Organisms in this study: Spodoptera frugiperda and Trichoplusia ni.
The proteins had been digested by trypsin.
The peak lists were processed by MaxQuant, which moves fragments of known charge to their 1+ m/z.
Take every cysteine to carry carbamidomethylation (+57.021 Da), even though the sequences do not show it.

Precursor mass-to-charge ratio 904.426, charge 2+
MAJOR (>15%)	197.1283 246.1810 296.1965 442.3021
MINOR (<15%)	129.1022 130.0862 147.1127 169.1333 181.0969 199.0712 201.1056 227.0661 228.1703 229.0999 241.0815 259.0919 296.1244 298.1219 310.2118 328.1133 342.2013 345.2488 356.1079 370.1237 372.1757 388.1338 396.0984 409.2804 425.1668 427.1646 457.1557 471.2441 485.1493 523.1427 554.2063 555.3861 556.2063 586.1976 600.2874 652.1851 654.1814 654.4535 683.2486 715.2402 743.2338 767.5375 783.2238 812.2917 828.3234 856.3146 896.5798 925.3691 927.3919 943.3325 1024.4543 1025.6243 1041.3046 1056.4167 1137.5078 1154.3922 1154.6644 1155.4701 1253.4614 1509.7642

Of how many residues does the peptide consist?
Residues: 15.

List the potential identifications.
MPS[+79.9663]EEEEEIVIPVVK
Confidence: 98%

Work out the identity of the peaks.
y1 +K at 147.11, y2 +V at 246.18, y3 +V at 345.25, y4 +P at 442.30, y5 +I at 555.39, y6 +V at 654.45, y7 +I at 767.54, y8 +E at 896.58, y9 +E at 1025.62, y10 +E at 1154.66, b2 +MP at 229.10, b3 +S[+79.9663] at 396.10, b5 +EE at 654.18, b6 +E at 783.22, b8 +EE at 1041.30, b9 +I at 1154.39, b10 +V at 1253.46, y1-H2O at 129.10, y1-NH3 at 130.09, y2-H2O at 228.17, b3-H3PO4 at 298.12, b4-H3PO4 at 427.16, b5-H3PO4 at 556.21, b8-H3PO4 at 943.33, b9-H3PO4 at 1056.42, a2 at 201.11, int(PV-CO) at 169.13, int(PV) at 197.13, int(EE-H2O) at 241.08, int(EE) at 259.09, int(PVV) at 296.20, int(VIP) at 310.21, int(EIV) at 342.20, int(EEE-H2O) at 370.12, int(EEI) at 372.18, int(EEE) at 388.13, int(VIPV) at 409.28, int(EEIV) at 471.24, int(PS[+79.9663]EE) at 523.14, int(PS[+79.9663]EEE) at 652.19

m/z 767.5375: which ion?
The ion at m/z 767.5375 is y7, corresponding to the last 7 residues (IVIPVVK), charge 1+.

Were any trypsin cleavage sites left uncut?
No, none.

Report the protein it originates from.
ATP-binding cassette sub-family F member 1 (LOC118262348, A0A9R0DVW5, Spodoptera frugiperda), residues 217 to 231 (other genes whose proteins hold it: 1).

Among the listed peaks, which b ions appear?
b2, b3, b5, b6, b8, b9 and b10.